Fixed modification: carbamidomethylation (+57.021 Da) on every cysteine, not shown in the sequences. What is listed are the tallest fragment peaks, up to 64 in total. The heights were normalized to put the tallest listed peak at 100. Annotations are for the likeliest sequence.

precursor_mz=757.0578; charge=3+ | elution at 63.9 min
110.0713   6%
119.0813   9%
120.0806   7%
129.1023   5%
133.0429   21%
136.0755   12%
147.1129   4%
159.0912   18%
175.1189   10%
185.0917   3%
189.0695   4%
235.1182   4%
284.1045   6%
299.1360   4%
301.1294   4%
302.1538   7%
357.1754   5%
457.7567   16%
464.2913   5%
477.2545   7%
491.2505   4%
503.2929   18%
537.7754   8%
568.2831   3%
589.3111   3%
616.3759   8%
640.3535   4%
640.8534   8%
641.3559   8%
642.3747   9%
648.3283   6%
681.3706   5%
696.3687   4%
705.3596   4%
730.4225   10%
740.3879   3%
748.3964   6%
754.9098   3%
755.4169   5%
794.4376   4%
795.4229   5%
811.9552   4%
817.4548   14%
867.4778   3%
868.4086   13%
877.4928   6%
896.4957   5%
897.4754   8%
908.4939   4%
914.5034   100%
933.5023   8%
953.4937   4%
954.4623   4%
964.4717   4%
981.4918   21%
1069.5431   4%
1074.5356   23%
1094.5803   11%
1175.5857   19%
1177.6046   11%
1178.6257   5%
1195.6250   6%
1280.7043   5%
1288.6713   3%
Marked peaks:
y1 +R 175.12
y5 503.29
y6 +L 616.38
y7 +N 730.42
y8 +S 817.45
y9 +P 914.50
y9++ 457.76
y10 +C 1074.54
y10++ 537.78
y11 +T 1175.59
y12 +L 1288.67
b2 +WN 301.13
b5 +PHL 648.33
b7 +GY 868.41
b8 +I 981.49
b8++ 491.25
b9 +L 1094.58
b10 +T 1195.63
y9-H2O 896.50
y9-NH3 897.48
b2-NH3 284.10
b8-NH3 964.47
b10-H2O 1177.60
b10-H2O++ 589.31
b17-NH3++ 954.46
a8 953.49
PS internal 185.09
PH internal 235.12
PSN internal 299.14
PHLGYI internal 681.37
imm(H) 110.07
imm(C(cam)) 133.04
imm(Y) 136.08
imm(W) 159.09
First choice: WNPHLGYILTCPSNLGTGLR (99%)
Mods: only the fixed ones | Molecular formula: C102H157N29O28S | Mass error: +1.9 ppm | Explained intensity: 72% | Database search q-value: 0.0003 | Neutral mass: 2268.152 Da | Order not shown by the fragments: W1-N2, P3-L5, G6-Y7, G16-L19

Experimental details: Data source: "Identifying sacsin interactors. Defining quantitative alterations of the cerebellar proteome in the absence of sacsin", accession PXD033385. Species listed for the study: Homo sapiens and Mus musculus. Recorded for this sample: strain: C57BL/6; material: cerebellum; genotype: Sacs knockout; extract: whole tissue lysate (8 M urea); method: Orbitrap Exploris 480. The peptides result from digestion with trypsin. The method of fragmentation was HCD.